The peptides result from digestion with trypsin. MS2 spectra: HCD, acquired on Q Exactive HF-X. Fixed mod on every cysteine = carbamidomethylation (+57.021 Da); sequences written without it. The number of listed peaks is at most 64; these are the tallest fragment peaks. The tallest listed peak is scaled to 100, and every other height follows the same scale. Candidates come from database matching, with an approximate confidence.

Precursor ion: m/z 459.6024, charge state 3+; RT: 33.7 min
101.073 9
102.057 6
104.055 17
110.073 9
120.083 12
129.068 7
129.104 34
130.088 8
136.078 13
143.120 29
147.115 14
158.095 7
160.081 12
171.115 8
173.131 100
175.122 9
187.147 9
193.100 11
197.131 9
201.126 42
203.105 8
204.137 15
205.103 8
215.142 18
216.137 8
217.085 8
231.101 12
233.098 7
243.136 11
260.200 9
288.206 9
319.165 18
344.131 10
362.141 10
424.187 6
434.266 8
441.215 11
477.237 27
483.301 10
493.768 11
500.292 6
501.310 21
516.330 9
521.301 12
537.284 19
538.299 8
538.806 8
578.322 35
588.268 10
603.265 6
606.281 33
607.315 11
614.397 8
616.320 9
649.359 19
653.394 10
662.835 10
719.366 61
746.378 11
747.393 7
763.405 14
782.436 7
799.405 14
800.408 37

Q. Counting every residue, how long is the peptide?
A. 14 amino acid residues.

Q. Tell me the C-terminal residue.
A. Lysine, symbol K.

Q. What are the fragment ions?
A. y1-H2O (129.104); y1-NH3 (130.088); y1 (147.115); b2 (216.137); y2 (260.200); y4 (434.266); b5-H2O (483.301); b5 (501.310); y5 (521.301); y6 (578.322); b6 (614.397); y7 (649.359); y8-NH3 (746.378); y8 (763.405)

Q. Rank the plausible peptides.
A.
1) SKTIAINAGSSSLK - high

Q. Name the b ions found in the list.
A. b2, b5 and b6.

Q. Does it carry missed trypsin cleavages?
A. The missed-cleavage count is 1, with no cut after K2.